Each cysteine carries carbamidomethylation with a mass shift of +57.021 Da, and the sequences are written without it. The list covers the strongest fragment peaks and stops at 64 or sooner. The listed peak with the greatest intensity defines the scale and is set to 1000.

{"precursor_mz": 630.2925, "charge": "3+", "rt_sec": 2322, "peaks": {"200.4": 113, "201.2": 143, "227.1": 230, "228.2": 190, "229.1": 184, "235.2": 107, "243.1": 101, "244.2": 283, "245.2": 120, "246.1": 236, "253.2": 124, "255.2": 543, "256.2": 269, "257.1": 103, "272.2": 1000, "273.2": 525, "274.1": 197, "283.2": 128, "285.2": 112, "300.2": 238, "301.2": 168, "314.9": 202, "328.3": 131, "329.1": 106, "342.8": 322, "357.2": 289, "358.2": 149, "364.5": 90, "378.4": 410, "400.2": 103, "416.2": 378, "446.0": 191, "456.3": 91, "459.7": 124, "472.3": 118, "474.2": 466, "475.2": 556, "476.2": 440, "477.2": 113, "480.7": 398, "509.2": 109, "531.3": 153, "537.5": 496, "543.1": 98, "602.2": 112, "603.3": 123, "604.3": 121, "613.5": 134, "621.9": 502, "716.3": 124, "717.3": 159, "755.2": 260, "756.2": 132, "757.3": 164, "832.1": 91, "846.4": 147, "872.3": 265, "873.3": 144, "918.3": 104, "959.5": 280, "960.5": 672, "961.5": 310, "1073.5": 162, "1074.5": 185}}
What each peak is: 416.2 -> y3 | 531.3 -> y4 | 757.3 -> y6 | 872.3 -> y7 | 603.3 -> y10(2+) | 253.2 -> b2 | 400.2 -> b3 | 342.8 -> b5(2+) | 755.2 -> b6 | 918.3 -> b7 | 459.7 -> b7(2+) | 285.2 -> y2-H2O | 378.4 -> b6(2+) or b9(3+) | 509.2 -> b8(2+) or a4 | 756.2 -> b6 13C | 873.3 -> y7 13C
Leading candidate: DHFHFAYVDEPDLQR
Confidence in the match: 99%
Runners-up: -
PTMs: none | Calculated monoisotopic mass: 1887.8540 Da | Explained intensity: 20% | Bond coverage: 9 of 14 | Protein: ESX secretion system protein YukB (yukB, C0SPA7) | Position in protein: 978-992 | Taxon: Bacillus subtilis

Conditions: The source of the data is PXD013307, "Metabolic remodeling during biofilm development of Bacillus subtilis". The sample was sourced from Bacillus subtilis subsp. subtilis NCIB 3610 = ATCC 6051 = DSM 10. The sample: strain: NCIB 3610; material: pellicle biofilm cells; time: 32 h. Digested with trypsin. Tandem mass spectra were obtained by HCD. Low-resolution MS/MS; allow 0.5 m/z on fragment masses.